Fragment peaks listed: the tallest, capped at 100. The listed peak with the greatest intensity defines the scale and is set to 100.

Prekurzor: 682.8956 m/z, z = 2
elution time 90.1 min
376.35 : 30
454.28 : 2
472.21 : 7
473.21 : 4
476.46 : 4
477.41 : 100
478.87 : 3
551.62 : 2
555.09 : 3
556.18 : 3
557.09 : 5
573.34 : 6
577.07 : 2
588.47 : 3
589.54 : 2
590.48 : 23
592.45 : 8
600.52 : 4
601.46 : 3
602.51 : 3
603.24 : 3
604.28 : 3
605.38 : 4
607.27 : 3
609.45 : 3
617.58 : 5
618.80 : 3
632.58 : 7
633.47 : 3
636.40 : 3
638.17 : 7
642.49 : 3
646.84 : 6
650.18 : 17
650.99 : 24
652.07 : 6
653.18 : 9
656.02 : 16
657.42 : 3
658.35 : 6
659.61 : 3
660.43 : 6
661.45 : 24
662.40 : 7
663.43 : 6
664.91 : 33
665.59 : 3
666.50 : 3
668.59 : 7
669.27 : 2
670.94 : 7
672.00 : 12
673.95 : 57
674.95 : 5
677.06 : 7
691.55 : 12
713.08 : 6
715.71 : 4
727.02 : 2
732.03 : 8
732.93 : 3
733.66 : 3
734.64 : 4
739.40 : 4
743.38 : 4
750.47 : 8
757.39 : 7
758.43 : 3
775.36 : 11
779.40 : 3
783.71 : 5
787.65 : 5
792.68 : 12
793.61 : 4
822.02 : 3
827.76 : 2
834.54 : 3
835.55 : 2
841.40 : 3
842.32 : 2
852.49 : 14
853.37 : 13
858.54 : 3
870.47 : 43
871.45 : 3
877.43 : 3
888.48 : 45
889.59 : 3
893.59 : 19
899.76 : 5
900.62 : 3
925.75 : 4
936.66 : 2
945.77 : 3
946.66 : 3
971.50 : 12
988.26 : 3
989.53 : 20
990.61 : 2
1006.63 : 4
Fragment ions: y2 = 477.41, p-H2O++ = 673.95, b9 = 888.48, b9-H2O = 870.47, y1 = 376.35, y3 = 590.48, b10 = 989.53, y6 = 893.59, b10-H2O = 971.50, y5 = 792.68, y4 = 691.55, b8 = 775.36, b8-H2O = 757.39, b5 = 472.21, b6 = 573.34, y5 iso1 = 793.61, b9 iso1 = 889.59, b8-H2O iso1 = 758.43, b9-H2O iso1 = 871.45, b5-H2O = 454.28, b10 iso1 = 990.61
Leading candidate: GATEITTTITK[+229.1629] (prob. 99%)
Mods: a TMT 6/10/11-plex tag on K11
Theoretical neutral mass: 1363.7762 Da
Error: +0.4 ppm
Matched intensity: 49%
Bond coverage: 6 of 10
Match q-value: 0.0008
Source protein: Alpha-2-macroglobulin (A2M, Q7SIH1)

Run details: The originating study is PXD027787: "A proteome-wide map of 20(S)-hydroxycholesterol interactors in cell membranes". Species sampled: Mus musculus. Recorded for this sample: strain: NIH3T3; material: cell lysate; extract: biotinylated 20(S)-hydroxycholesterol probe pulldown; method: TMT6plex labelling, real-time search. Digestion protease: trypsin. Note that fragmentation was by CID. MS2 resolution: low (0.5 m/z tolerance).